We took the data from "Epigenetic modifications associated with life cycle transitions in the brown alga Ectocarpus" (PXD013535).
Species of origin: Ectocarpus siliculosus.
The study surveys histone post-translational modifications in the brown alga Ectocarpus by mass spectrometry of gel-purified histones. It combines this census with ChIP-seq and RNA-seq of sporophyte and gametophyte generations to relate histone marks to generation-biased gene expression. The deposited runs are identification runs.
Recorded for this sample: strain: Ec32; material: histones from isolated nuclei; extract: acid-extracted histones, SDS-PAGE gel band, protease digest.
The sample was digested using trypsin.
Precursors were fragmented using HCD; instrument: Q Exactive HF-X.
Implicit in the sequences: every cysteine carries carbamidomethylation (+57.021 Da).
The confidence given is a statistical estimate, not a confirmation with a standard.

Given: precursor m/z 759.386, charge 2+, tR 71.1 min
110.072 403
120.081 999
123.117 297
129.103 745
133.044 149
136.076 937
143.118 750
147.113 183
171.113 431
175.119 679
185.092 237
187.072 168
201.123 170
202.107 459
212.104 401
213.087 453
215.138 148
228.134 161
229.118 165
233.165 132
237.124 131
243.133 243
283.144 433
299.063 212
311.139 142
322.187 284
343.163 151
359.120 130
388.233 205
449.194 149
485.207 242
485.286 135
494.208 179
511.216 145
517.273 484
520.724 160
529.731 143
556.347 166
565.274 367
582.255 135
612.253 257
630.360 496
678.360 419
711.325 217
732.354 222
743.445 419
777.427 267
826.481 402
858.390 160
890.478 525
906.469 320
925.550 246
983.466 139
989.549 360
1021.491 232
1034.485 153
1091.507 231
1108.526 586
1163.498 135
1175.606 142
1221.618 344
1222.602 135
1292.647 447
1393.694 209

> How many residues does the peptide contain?
Number of residues: 14.

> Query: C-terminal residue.
R, that is, arginine.

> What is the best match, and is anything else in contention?
GLGDGEVM(+15.99)LLENVR - 99%

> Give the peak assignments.
a2 at 143.118; b2 at 171.113; y1 at 175.119; b3 at 228.134; b4 at 343.163; internal-GDGE at 359.120; y3 at 388.233; b6-H2O at 511.216; y4 at 517.273; y5 at 630.360; y6 at 743.445; y7-CH4SO at 826.481; y7 at 890.478; y8-CH4SO at 925.550; y8 at 989.549; y10 at 1175.606

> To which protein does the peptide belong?
Phosphoglycerate kinase (Esi_0151_0005, D8LFP9), residues 152 to 165.

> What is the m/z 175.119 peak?
m/z 175.119, ion y1, the last residue (R), charge 1+.

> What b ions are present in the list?
b2, b3 and b4.